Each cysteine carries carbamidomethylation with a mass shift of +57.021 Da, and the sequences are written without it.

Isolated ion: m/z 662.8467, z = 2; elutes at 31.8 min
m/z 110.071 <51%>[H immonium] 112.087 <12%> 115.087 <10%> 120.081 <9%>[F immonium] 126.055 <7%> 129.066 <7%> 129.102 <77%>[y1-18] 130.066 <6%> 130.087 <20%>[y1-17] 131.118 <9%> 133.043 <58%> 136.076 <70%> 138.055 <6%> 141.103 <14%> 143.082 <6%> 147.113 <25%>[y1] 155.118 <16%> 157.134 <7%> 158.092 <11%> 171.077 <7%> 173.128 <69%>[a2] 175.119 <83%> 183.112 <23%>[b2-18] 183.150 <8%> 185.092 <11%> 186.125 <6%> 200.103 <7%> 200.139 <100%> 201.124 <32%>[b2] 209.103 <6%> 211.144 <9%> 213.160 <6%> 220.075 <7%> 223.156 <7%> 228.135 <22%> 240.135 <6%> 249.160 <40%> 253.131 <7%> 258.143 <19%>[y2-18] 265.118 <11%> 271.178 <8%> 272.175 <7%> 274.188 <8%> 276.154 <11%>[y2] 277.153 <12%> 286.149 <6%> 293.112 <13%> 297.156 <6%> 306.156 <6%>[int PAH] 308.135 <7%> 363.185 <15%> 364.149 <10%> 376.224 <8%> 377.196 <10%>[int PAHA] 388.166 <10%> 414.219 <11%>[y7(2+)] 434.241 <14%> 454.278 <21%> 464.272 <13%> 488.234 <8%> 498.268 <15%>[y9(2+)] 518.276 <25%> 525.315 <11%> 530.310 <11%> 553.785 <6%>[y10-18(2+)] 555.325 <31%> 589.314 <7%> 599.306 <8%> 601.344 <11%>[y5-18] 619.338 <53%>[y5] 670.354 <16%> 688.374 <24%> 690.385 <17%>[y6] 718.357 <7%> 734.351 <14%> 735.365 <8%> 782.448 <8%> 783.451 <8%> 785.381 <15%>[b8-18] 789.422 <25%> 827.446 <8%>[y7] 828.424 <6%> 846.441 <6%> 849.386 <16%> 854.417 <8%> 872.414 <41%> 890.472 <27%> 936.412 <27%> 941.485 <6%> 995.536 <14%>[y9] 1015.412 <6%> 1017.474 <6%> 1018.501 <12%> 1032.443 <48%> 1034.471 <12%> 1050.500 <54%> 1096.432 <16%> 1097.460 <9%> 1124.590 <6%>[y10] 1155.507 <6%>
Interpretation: TVEPAHAPFVEK (very strong)
Mods: none
Elemental formula: C61H93N15O18
Calculated monoisotopic mass: 1323.6823 Da
Precursor error: -2.6 ppm
Share of listed intensity explained: 29%
Backbone bonds with an ion: 7 of 11
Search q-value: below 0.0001
Protein's organism: Oryctolagus cuniculus
Likely also present: NLCSDDTPM(ox)VR, 2+, precursor 662.29. Ions: y1 175.12, b2 228.14, y2 274.19, b3 388.17, y4 518.28, y6 734.35, y8 936.41

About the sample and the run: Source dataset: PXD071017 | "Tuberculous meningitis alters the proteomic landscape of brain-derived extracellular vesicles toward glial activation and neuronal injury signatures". Source organism: Oryctolagus cuniculus. Brain-derived extracellular vesicles were isolated from young rabbits with tuberculous meningitis (Mycobacterium tuberculosis infection) and from age-matched uninfected controls. Label-free proteomics compared the EV protein content between infected and uninfected animals, with 5 animals per group. The sample: material: brain-derived extracellular vesicles. Proteolysis: trypsin. Acquisition instrument: Orbitrap Exploris 240.